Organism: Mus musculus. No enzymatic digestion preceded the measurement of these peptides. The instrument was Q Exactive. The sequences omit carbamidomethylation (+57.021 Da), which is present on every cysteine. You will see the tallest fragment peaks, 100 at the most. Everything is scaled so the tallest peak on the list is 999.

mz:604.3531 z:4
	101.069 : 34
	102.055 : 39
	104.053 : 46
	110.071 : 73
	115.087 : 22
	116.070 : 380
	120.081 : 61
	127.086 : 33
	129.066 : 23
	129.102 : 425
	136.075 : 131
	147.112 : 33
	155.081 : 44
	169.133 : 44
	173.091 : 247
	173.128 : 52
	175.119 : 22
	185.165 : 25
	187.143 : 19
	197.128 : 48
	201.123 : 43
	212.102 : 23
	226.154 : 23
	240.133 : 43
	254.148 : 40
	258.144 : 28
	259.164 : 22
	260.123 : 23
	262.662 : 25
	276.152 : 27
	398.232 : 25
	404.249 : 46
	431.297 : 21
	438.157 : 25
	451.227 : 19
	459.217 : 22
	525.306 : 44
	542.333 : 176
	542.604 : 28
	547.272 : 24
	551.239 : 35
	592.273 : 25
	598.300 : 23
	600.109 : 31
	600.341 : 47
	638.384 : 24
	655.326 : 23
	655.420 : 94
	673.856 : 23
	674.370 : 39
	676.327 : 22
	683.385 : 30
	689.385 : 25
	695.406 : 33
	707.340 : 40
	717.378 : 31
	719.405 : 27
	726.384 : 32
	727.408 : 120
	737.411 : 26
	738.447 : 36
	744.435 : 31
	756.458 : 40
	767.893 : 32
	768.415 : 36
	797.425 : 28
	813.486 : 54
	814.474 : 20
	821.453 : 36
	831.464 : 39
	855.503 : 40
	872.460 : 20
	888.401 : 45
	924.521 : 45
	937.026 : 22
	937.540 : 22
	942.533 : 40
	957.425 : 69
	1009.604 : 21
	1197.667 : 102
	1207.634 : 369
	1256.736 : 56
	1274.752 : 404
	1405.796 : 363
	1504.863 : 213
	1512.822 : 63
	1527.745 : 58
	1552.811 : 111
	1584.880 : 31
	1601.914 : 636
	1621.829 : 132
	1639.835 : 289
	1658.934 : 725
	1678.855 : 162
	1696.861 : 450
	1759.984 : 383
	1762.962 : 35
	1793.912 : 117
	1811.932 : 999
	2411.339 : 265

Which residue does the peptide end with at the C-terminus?
Residue: lysine (K).

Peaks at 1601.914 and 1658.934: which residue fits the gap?
Measured gap 57.020 versus residue mass 57.021: a match to glycine (G).

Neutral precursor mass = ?
From (m/z − 1.00728) × 4 we get 2413.383 Da.

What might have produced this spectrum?
KLATQLTGPVMPIRNVYKKEK, near certain

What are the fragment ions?
  147.112 y1+
  276.152 y2+
  404.249 y3+
  695.406 y5+
  1274.752 y10+
  1405.796 y11+
  1504.863 y12+
  1601.914 y13+
  1658.934 y14+
  1759.984 y15+
  542.333 b5+
  756.458 b7+
  813.486 b8+
  1009.604 b10+
  129.102 y1-H2O+
  258.144 y2-H2O+
  1256.736 y10-H2O+
  1584.880 y13-NH3+
  821.453 y14-NH3++
  525.306 b5-NH3+
  262.662 b5-H2O++
  638.384 b6-NH3+
  738.447 b7-H2O+
  254.148 GPV internal
  101.069 immonium Q
  102.055 immonium E
  104.053 immonium M
  136.075 immonium Y

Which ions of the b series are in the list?
b5, b7, b8 and b10.